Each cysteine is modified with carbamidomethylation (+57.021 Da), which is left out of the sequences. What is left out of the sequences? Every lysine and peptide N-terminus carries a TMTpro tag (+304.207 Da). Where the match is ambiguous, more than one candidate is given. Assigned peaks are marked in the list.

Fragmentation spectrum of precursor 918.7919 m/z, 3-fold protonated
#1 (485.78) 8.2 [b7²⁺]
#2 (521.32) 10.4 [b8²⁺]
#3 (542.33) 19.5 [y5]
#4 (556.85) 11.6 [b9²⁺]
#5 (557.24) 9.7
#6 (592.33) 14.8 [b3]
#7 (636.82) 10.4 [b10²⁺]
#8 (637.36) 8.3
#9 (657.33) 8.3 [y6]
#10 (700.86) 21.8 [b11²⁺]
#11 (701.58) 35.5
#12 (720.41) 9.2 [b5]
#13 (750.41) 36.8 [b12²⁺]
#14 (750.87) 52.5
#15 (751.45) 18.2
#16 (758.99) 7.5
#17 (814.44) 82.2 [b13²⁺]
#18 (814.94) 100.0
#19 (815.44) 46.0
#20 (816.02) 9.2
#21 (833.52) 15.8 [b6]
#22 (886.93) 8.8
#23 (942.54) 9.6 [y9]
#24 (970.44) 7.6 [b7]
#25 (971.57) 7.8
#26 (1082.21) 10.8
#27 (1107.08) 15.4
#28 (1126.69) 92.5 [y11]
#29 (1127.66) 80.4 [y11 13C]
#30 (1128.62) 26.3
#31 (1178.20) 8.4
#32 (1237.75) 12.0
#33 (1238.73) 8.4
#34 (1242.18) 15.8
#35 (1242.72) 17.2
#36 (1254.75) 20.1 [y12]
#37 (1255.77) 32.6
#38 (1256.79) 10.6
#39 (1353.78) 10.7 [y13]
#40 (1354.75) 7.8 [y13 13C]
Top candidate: DGDGALHAACQVQPSATLDAAQPR via the M+1 peak
Confidence: low, 60%
Could also be: DGDGALHAACQVQ(deam)PSATLDAAQPR, very low, 15%; DGDGALHAACQ(deam)VQPSATLDAAQPR, very low, 10%; none of these, very low, 15%
Species: Macaca mulatta
Neutral mass: 2753.354 Da (M+1 peak)

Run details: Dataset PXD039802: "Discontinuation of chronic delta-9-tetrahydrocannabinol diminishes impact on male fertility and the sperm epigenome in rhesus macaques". The origin of the sample is Macaca mulatta. Recorded for this sample: run type: fraction series; material: seminal fluid; mixed conditions: pre-THC, moderate THC, heavy THC and post-discontinuation samples plus pooled reference. The proteins were cleaved with trypsin. Instrument of acquisition: Orbitrap Fusion. Fragment m/z values are accurate only to about 0.5.